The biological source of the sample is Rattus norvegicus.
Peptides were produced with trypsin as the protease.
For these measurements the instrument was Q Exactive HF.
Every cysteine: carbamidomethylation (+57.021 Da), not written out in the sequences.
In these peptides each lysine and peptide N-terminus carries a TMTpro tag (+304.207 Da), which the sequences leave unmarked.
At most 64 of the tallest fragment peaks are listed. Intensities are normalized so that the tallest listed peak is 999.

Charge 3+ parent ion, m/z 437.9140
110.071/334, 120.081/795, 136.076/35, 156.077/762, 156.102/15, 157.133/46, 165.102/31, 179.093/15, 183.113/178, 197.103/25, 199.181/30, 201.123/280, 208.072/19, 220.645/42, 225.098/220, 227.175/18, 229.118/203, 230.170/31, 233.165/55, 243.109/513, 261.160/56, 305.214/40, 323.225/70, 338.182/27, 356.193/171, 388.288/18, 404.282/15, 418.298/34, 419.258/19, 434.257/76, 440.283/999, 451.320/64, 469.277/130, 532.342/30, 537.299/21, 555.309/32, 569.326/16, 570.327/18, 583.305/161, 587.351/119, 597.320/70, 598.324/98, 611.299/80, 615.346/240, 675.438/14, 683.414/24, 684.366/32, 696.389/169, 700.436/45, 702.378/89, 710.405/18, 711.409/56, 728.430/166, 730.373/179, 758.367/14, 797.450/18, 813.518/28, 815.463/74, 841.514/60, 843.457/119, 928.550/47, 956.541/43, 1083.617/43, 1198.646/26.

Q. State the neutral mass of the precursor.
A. Taking the proton mass 1.00728 off the m/z and then multiplying by 3 gives 1310.720 Da.

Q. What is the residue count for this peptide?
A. Residues: 8.

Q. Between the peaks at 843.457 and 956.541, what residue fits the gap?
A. Delta = 113.084; match: leucine or isoleucine (L/I) (residue mass 113.084).

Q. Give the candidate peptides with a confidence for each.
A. LDYFLLSH
Certainty: 0.99

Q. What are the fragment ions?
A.
- imm(H), 110.071
- imm(F), 120.081
- imm(Y), 136.076
- y1, 156.077
- LS-H2O internal, 183.113
- LL-CO internal, 199.181
- LS internal, 201.123
- y2-H2O, 225.098
- LL internal, 227.175
- FL-CO internal, 233.165
- y2, 243.109
- FL internal, 261.160
- intact tag, 305.214
- y3-H2O, 338.182
- y3, 356.193
- b1, 418.298
- y4, 469.277
- b3, 696.389
- a4, 815.463
- b4, 843.457
- a5, 928.550
- b5, 956.541

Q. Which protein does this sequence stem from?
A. DNA repair nuclease/redox regulator APEX1 (Apex1, P43138), residues 281 to 288.

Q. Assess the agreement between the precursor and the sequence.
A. Against the calculated m/z of 437.9138, the error is +0.5 ppm.